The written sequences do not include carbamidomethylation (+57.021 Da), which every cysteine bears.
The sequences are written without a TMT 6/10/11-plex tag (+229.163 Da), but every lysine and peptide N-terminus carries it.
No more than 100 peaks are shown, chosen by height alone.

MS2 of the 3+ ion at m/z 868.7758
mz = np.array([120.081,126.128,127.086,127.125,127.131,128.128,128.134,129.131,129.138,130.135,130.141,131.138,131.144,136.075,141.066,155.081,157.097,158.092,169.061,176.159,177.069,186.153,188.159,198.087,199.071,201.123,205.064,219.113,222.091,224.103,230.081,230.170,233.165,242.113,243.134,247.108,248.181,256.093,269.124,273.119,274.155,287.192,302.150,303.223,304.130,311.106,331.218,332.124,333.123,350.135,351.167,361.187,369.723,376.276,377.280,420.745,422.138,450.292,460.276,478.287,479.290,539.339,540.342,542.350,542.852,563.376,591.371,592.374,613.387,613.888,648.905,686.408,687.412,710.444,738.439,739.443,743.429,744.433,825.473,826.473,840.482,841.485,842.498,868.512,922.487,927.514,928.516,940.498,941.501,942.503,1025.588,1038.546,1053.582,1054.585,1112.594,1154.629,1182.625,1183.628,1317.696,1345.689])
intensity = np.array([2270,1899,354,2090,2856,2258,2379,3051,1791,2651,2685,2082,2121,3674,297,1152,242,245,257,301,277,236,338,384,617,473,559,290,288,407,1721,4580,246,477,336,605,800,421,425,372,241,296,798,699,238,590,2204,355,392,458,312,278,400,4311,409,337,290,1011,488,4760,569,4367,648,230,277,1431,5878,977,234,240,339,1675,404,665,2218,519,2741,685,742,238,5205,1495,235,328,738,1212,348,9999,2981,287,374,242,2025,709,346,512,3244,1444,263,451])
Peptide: TFIFSDLEYM(ox)GQSPGFYK
Confidence: 99%
Elemental formula: C117[13C]8H180N22[15N]2O34S
Theoretical neutral mass: 2603.3024 Da
Mass error: +1.2 ppm
Intensity explained: 90%
Bonds covered: 16 of 17
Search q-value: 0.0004
From protein: Tryptophan--tRNA ligase, cytoplasmic (Wars1, Q6P7B0)
Neutral mass: 2603.306 Da
Order taken from the database: G11-Q12
Peaks accounted for: 376.276 -> y1+, 539.339 -> y2+, 686.408 -> y3+, 743.429 -> y4+, 840.482 -> y5+, 420.745 -> y5++, 927.514 -> y6+, 1112.594 -> y8+, 331.218 -> b1+, 478.287 -> b2+, 591.371 -> b3+, 738.439 -> b4+, 825.473 -> b5+, 940.498 -> b6+, 1053.582 -> b7+, 1182.625 -> b8+, 1345.689 -> b9+, 1038.546 -> y7-NH3+, 460.276 -> b2-H2O+, 922.487 -> b6-H2O+, 303.223 -> a1+, 450.292 -> a2+, 563.376 -> a3+, 710.444 -> a4+, 1025.588 -> a7+, 1154.629 -> a8+, 1317.696 -> a9+, 127.086 -> int PG-CO, 155.081 -> int PG, 177.069 -> int M(ox)G-CO, 205.064 -> int M(ox)G, 224.103 -> int SPG-H2O, 242.113 -> int SPG, 243.134 -> int LE, 273.119 -> int GQS, 302.150 -> int PGF, 311.106 -> int YM(ox), 332.124 -> int FSD-H2O, 333.123 -> int M(ox)GQ, 350.135 -> int FSD, 120.081 -> F immonium, 136.075 -> Y immonium, 230.170 -> tag ion, 126.128 -> reporter, 127.125 -> reporter, 127.131 -> reporter, 128.128 -> reporter, 128.134 -> reporter, 129.131 -> reporter, 129.138 -> reporter, 130.135 -> reporter, 130.141 -> reporter, 131.138 -> reporter, 131.144 -> reporter, 377.280 -> y1+ M+1, 479.290 -> b2+ M+1, 540.342 -> y2+ M+1, 592.374 -> b3+ M+1, 687.412 -> y3+ M+1, 739.443 -> b4+ M+1, 744.433 -> y4+ M+1, 826.473 -> b5+ M+1, 841.485 -> y5+ M+1, 928.516 -> y6+ M+1, 941.501 -> b6+ M+1, 942.503 -> b6+ M+2, 1054.585 -> b7+ M+1, 1183.628 -> b8+ M+1

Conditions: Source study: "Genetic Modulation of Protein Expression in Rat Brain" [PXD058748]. Sampled organism(s): Rattus norvegicus. The sample: material: whole brain. Protein cleavage by trypsin. Fragmentation was carried out by HCD, with Orbitrap Fusion as the instrument.